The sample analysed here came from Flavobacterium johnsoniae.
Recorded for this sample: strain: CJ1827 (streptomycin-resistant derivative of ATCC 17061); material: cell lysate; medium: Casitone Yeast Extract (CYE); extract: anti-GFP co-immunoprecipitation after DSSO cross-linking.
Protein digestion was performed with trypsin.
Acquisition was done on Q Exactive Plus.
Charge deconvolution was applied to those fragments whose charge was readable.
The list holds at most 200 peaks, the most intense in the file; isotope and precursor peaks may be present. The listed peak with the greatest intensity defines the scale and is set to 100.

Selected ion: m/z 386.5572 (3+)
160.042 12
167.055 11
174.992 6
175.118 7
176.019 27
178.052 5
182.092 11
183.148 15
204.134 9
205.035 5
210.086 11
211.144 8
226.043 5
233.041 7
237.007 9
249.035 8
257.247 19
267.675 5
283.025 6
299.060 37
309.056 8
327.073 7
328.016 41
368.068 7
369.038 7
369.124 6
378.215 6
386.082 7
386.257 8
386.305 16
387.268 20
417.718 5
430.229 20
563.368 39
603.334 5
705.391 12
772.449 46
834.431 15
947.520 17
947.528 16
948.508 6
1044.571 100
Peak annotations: 430.229 (y4) | 705.391 (y6 +FK) | 834.431 (y7 +E) | 417.718 (y7 2+) | 947.520 (y8 +L) | 1044.571 (y9 +P) | 211.144 (b2 +LP) | 183.148 (a2)
Assignment: LPLEFKPGEK
Confidence: 0.99
Alternatives: none
Molecular formula: C55H88N12O15
Theoretical neutral mass: 1156.6492 Da
Matched intensity: 30%
Bond coverage: 5 of 9
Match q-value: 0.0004
Organism: Flavobacterium johnsoniae
Neutral mass: 1156.650 Da